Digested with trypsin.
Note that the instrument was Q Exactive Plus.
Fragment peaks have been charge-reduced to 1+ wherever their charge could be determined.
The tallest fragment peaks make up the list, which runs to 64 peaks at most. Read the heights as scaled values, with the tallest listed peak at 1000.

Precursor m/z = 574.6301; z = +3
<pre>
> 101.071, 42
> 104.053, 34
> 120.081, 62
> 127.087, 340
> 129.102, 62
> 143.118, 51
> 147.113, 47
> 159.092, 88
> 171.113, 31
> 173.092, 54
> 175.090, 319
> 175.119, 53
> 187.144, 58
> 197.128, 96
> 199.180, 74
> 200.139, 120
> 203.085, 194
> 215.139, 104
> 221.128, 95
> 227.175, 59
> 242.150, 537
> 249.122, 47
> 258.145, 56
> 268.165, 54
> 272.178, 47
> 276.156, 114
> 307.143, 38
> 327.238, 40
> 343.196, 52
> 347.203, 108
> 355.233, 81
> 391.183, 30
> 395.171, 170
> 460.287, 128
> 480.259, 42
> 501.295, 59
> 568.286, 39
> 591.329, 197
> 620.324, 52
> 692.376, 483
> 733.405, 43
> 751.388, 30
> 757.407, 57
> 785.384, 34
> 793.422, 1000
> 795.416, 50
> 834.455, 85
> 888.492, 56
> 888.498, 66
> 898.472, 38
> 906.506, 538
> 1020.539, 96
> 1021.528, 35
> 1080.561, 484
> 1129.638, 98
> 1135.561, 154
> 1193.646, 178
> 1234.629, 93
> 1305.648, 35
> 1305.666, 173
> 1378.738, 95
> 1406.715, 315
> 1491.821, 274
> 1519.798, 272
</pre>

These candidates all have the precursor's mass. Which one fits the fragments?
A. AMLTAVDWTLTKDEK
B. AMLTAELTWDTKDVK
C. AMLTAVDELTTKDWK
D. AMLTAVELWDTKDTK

A. b and y ions that find a matching peak: 14 for A, 6 for B, 9 for C and 8 for D.

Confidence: 99%
Peak identities:
immonium M: 104.053
y1-H2O: 129.102
y1: 147.113
immonium W: 159.092
a2: 175.090
b2: 203.085
y2-H2O: 258.145
y2: 276.156
y3: 391.183
y9++: 568.286
y5: 620.324
y6: 733.405
y7: 834.455
y8: 1020.539
y9: 1135.561
y10: 1234.629
y11: 1305.666
y12: 1406.715
y13: 1519.798